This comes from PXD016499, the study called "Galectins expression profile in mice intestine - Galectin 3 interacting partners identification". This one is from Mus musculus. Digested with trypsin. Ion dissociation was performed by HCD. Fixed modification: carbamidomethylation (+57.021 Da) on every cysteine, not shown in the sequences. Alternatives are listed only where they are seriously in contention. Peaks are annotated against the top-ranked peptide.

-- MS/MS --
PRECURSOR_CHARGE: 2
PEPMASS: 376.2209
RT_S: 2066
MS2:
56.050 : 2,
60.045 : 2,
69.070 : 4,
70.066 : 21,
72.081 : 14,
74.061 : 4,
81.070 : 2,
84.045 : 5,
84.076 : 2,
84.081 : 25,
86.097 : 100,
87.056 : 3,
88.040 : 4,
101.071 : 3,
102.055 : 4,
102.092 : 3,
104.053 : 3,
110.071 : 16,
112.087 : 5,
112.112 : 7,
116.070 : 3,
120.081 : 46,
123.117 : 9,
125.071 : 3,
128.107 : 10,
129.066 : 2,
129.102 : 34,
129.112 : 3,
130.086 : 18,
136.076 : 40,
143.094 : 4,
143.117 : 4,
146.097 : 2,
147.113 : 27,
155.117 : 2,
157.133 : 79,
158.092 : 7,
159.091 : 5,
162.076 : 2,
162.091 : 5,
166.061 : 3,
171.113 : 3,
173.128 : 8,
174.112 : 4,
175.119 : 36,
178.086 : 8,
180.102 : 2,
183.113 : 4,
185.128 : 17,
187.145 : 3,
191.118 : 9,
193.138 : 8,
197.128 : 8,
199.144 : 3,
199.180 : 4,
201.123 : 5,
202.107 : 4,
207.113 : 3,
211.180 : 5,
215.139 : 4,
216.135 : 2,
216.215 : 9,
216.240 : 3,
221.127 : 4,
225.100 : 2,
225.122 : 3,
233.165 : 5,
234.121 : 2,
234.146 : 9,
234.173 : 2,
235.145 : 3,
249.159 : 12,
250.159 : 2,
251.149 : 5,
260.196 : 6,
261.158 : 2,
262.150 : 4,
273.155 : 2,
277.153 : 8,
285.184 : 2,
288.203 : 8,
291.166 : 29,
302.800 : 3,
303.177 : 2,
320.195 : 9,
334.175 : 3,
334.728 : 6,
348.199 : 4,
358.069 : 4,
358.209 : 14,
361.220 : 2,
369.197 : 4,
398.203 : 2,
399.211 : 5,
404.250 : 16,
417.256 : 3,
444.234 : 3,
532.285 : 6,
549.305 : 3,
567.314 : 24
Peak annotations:
147.113 y(1) +K
234.146 y(2) +S
291.166 y(3) +G
404.250 y(4) +L
567.314 y(5) +Y
185.128 b(2) +AL
129.102 y(1)-H2O
130.086 y(1)-NH3
216.135 y(2)-H2O
273.155 y(3)-H2O
549.305 y(5)-H2O
157.133 a(2)
320.195 a(3)
143.117 int LG-CO
171.113 int LG
249.159 int LY-CO
277.153 int LY
334.175 int YLG
60.045 immonium S
84.081 immonium K-NH3
86.097 immonium L/I
136.076 immonium Y
Potential peptides:
* ALYLGSK	98%
Formula: C35H58N8O10
Monoisotopic mass: 750.4276 Da
Matched intensity: 51%
Cleavages seen: 5 of 6
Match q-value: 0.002
Protein match: Cathepsin O (Ctso, Q8BM88)
Organism: Mus musculus
Measured neutral mass: 750.427 Da